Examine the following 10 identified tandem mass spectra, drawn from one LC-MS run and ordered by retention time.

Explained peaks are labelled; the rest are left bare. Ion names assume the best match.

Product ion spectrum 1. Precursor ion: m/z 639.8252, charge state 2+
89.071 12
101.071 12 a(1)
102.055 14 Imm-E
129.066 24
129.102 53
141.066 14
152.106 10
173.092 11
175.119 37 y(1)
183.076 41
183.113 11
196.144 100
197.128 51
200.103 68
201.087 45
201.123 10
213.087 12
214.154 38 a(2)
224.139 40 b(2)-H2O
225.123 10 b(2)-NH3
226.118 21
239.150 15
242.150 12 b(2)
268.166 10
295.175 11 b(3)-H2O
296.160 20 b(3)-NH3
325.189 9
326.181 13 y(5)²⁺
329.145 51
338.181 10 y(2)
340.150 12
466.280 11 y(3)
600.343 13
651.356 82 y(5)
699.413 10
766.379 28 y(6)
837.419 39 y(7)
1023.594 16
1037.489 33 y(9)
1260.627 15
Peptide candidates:
1. QLAEADANKYR: confident
Calculated mass: 1277.6364 Da; Backbone bonds with an ion: 7 of 10

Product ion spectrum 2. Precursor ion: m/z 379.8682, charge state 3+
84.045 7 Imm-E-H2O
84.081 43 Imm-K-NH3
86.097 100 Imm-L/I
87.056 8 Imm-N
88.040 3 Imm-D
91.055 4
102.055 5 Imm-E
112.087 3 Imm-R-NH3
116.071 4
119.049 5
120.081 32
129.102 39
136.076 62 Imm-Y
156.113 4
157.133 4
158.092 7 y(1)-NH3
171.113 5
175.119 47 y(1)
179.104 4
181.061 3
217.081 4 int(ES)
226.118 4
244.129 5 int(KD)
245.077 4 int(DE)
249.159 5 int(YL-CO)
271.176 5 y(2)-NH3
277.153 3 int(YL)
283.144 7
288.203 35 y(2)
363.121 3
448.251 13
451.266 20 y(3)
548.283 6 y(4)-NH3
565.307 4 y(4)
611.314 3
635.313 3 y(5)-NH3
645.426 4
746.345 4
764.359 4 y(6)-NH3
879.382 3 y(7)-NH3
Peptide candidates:
1. IKDESNYLR: confident
Calculated mass: 1136.5826 Da; Backbone bonds with an ion: 4 of 8

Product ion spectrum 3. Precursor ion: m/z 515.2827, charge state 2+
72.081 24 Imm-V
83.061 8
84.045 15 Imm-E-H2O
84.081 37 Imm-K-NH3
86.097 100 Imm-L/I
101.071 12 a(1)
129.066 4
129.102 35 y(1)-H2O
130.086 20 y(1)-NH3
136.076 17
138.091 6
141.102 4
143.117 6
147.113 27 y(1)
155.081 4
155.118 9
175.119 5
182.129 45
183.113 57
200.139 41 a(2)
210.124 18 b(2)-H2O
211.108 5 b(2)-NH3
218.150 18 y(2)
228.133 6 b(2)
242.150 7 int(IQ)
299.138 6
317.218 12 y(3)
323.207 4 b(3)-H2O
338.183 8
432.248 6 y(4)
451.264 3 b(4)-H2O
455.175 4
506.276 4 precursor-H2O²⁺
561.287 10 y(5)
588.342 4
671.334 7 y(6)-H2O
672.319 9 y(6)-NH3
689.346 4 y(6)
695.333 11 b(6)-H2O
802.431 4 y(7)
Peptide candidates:
1. QVIQEDVAK: confident
Calculated mass: 1028.5502 Da; Backbone bonds with an ion: 7 of 8

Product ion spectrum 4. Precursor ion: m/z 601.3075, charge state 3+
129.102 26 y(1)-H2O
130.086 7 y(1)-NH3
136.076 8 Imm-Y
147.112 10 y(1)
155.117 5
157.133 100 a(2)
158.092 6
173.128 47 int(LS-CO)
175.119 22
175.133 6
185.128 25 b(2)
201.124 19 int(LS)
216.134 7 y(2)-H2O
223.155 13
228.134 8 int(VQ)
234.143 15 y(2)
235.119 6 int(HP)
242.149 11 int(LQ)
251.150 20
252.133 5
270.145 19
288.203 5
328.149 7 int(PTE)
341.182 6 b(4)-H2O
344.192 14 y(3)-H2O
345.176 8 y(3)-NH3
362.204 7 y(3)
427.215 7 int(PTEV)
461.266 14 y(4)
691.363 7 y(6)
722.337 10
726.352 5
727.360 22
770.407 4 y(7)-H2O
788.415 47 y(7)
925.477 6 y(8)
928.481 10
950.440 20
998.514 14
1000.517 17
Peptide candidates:
1. ALSSLQYNHPTEVQSK: confident
Calculated mass: 1800.9006 Da; Backbone bonds with an ion: 8 of 15

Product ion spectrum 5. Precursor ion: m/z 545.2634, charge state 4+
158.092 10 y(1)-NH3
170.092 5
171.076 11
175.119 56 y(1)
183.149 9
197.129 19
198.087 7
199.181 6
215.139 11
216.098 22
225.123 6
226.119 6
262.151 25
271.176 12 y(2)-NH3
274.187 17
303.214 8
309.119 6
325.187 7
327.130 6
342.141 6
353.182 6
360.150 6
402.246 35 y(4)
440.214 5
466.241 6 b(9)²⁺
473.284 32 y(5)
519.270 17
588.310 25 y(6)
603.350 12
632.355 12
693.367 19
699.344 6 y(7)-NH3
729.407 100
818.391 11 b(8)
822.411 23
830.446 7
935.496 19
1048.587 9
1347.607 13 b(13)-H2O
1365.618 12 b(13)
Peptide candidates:
1. TANSHLGHLFDDGPQDAGGLR: probable
Calculated mass: 2177.0250 Da; Backbone bonds with an ion: 7 of 20

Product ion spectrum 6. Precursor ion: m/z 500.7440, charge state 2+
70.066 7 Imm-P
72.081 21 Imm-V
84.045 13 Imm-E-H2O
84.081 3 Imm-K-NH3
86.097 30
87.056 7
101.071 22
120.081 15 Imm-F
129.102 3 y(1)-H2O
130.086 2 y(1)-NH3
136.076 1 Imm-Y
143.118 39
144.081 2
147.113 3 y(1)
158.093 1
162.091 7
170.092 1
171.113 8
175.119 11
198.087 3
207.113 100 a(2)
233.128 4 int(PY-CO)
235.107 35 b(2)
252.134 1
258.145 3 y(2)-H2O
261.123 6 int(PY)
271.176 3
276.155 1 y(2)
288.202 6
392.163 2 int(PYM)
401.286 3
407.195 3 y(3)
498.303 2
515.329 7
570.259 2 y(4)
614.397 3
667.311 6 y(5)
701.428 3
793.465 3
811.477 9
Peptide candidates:
1. SFVPYMEK: confident
Calculated mass: 999.4736 Da; Backbone bonds with an ion: 6 of 7
Looks chimeric with: GLQSVNILR, 2+, precursor 500.30. Ions: b(2) = 171.11 | y(1) = 175.12 | y(2) = 288.20 | y(3) = 401.29 | y(4) = 515.33 | y(5) = 614.40 | y(6) = 701.43

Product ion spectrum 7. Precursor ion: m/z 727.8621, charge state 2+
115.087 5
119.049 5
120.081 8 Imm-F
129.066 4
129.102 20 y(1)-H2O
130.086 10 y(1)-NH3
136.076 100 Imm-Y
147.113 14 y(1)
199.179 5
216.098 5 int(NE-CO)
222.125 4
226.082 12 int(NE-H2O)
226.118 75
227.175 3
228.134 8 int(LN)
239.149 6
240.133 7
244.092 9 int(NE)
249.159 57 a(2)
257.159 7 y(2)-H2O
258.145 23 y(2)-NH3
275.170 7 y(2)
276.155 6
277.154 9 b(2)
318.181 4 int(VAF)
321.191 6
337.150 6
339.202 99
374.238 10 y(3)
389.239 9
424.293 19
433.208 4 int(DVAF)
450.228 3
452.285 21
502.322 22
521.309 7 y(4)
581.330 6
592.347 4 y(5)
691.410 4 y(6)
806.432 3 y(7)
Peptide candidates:
1. YLNEEDVAFVQK: confident
Calculated mass: 1453.7089 Da; Backbone bonds with an ion: 8 of 11

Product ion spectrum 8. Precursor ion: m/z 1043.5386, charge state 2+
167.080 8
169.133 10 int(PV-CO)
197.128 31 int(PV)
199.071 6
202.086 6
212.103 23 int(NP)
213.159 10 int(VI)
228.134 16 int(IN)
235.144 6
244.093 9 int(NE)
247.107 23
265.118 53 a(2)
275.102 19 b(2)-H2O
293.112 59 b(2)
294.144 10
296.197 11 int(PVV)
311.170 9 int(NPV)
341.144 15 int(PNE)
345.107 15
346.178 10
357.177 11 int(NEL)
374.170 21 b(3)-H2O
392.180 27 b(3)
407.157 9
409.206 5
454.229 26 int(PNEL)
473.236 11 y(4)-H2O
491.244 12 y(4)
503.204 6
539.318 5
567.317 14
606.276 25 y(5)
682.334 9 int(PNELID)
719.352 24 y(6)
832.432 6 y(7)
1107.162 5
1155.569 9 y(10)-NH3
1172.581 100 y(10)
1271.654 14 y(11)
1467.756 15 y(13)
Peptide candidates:
1. EYVINPVVPNELIDENTK: confident
Calculated mass: 2085.0630 Da; Backbone bonds with an ion: 9 of 17

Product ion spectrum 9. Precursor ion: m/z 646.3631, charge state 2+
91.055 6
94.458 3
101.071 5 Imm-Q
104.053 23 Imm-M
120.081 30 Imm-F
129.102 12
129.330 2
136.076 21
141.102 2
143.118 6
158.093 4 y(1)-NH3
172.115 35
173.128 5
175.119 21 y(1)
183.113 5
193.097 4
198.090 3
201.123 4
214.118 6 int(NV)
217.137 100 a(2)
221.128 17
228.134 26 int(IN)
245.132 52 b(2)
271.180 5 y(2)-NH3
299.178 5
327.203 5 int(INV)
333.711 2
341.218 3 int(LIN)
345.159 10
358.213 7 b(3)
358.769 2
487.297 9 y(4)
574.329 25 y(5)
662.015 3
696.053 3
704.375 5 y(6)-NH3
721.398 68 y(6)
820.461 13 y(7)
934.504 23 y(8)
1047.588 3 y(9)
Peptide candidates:
1. MLINVFSAQLR: confident
Calculated mass: 1290.7118 Da; Backbone bonds with an ion: 7 of 10

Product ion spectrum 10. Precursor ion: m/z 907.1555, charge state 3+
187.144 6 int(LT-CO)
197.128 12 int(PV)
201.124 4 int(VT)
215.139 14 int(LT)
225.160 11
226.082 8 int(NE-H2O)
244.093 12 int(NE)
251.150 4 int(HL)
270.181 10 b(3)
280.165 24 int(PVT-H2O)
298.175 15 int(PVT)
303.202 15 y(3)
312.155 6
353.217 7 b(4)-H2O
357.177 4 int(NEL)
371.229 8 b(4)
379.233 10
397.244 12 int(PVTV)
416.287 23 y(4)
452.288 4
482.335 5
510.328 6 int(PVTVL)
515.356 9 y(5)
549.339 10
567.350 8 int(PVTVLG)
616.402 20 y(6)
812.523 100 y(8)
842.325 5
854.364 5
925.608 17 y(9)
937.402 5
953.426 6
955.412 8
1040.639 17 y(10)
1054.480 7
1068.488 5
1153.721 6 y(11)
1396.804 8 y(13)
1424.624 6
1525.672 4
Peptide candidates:
1. GVLTDDSANTHLVNELDIPVTVLGVK: probable
Calculated mass: 2718.4440 Da; Backbone bonds with an ion: 11 of 25

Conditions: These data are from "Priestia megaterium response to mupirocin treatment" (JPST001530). This one is from Priestia megaterium NBRC 15308 = ATCC 14581. Sample conditions: strain: NBRC 15308 (ATCC 14581). Cleavage enzyme: trypsin. Instrument of acquisition: Q Exactive.